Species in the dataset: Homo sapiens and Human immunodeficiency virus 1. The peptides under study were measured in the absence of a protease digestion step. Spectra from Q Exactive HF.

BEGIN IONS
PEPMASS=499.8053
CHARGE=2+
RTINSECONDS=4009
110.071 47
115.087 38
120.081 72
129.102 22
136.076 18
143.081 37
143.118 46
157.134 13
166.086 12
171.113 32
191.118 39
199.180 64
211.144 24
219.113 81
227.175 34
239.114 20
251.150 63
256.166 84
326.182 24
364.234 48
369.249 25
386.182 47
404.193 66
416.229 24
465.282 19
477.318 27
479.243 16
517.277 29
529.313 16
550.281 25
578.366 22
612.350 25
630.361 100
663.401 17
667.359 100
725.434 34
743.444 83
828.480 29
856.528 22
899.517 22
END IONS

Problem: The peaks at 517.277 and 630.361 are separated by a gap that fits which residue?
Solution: With a residue mass of 113.084, leucine or isoleucine (L/I) matches the gap of 113.084.

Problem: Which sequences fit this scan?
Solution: AAIILLHTF - secure

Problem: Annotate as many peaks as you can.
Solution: 166.086 y1, 404.193 y3, 517.277 y4, 630.361 y5, 743.444 y6, 856.528 y7, 143.081 b2, 256.166 b3, 369.249 b4, 386.182 y3-H2O, 612.350 y5-H2O, 725.434 y6-H2O, 115.087 a2, 199.180 int. II-CO, 227.175 int. II, 239.114 int. HT, 251.150 int. LH, 364.234 int. LLH, 465.282 int. LLHT, 477.318 int. ILLH, 110.071 immonium H, 120.081 immonium F

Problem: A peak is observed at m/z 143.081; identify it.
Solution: m/z 143.081 corresponds to b2, i.e. the first 2 residues (AA), charge 1+.

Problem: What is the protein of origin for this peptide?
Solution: Gamma-secretase subunit APH-1A (APH1A, Q96BI3, Homo sapiens), residues 165 to 173.

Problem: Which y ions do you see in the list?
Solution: y1, y3, y4, y5, y6 and y7.

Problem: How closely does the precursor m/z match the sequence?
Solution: The error is 0.0 ppm, given a calculated m/z of 499.8053.